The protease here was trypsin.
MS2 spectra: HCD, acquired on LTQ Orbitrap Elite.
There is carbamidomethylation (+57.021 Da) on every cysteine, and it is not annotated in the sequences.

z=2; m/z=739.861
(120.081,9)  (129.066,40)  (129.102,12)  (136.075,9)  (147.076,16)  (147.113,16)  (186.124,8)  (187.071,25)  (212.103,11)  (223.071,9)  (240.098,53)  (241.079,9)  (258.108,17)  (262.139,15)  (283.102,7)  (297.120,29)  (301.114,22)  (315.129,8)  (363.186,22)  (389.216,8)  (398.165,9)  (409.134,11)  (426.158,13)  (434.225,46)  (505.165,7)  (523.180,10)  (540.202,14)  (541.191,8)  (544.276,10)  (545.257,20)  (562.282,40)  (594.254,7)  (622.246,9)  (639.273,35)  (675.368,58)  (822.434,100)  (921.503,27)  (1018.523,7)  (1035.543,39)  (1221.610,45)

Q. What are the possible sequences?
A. EQGENVFLQATDK - confident

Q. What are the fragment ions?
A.
  147.113 y1
  262.139 y2
  363.186 y3
  434.225 y4
  562.282 y5
  675.368 y6
  822.434 y7
  921.503 y8
  1035.543 y9
  1221.610 y11
  258.108 b2
  315.129 b3
  129.102 y1-18
  544.276 y5-18
  545.257 y5-17
  1018.523 y9-17
  240.098 b2-18
  241.079 b2-17
  297.120 b3-18
  426.158 b4-18
  540.202 b5-18
  541.191 b5-17
  639.273 b6-18
  187.071 int GE
  283.102 int GEN-18
  301.114 int GEN
  389.216 int FLQ
  120.081 imm(F)

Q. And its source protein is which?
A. Complement C1q subcomponent subunit B (C1QB, P02746), residues 217 to 229.

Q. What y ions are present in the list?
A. y1, y2, y3, y4, y5, y6, y7, y8, y9 and y11.

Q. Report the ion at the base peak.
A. At m/z 822.434 the ion is y7, which denotes the last 7 residues (FLQATDK), charge 1+.

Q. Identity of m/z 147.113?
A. The ion y1 gives the peak at m/z 147.113; it corresponds to the last residue (K), charge 1+.